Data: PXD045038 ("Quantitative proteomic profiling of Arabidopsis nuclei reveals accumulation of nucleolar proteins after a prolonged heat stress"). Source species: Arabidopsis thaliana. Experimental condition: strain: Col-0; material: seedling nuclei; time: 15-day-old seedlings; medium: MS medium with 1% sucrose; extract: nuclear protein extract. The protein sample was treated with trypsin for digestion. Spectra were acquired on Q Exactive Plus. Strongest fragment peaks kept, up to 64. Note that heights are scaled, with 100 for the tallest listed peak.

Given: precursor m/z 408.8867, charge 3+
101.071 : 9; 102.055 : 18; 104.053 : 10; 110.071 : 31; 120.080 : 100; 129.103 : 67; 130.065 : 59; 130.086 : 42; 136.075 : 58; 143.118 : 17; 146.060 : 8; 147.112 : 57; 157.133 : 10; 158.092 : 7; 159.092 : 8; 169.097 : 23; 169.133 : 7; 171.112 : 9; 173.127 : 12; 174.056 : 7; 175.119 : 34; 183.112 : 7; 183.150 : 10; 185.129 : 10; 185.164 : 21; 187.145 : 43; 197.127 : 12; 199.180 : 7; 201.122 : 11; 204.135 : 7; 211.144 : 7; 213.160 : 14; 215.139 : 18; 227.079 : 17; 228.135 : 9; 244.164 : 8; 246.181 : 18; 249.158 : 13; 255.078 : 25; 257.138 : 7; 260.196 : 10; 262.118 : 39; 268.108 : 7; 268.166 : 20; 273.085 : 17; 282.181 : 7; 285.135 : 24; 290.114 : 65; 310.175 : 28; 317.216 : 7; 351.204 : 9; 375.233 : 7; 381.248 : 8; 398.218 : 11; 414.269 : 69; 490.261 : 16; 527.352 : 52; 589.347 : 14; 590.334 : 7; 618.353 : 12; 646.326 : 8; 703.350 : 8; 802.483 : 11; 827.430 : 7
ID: LFHAAEFVYK [90%]
PTMs: none
Molecular formula: C61H85N13O14
Theoretical neutral mass: 1223.6339 Da
Precursor mass error: +3.6 ppm
Matched intensity: 32%
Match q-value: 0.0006
Observed mass: 1223.638 Da
Residues the ladder does not order: L1-H3, A4-V8
Peak assignments: 102.055 is Imm-E, 110.071 is Imm-H, 120.080 is Imm-F, 129.103 is y1-H2O, 130.086 is y1-NH3, 136.075 is Imm-Y, 147.112 is y1, 310.175 is y2, 398.218 is b3, 827.430 is y7